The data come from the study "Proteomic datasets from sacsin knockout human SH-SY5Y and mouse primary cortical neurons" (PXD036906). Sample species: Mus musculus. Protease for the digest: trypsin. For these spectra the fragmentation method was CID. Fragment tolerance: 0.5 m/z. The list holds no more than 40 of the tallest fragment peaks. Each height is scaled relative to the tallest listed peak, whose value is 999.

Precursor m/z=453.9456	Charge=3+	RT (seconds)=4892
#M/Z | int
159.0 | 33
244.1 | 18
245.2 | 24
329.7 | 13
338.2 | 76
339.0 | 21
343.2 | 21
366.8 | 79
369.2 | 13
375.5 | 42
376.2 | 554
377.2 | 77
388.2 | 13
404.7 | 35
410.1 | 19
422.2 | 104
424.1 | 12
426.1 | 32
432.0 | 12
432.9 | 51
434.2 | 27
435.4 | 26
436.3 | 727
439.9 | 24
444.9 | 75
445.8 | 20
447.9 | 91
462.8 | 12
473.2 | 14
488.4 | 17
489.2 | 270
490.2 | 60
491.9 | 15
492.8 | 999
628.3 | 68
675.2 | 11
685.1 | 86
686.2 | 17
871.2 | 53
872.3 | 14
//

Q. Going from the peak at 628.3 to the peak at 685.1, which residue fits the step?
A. The interval measures 56.8 and matches glycine (G), residue mass 57.0.

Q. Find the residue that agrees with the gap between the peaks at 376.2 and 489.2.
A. Delta = 113.0; match: leucine or isoleucine (L/I) (residue mass 113.1).

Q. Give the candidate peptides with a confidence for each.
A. [TMT6plex]-MPGIGWLK[TMT6plex]
Assignment confidence: 98%

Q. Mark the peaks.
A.
- 159.0: imm(W)
- 245.2: y2(2+)
- 338.2: y3(2+)
- 343.2: b5(2+)
- 366.8: y4(2+)
- 376.2: y1
- 377.2: y1 M+1
- 436.3: b6(2+)
- 447.9: p-H2O(3+)
- 489.2: y2
- 490.2: y2 M+1
- 492.8: b7(2+)
- 628.3: b4
- 685.1: b5
- 686.2: b5 M+1
- 871.2: b6
- 872.3: b6 M+1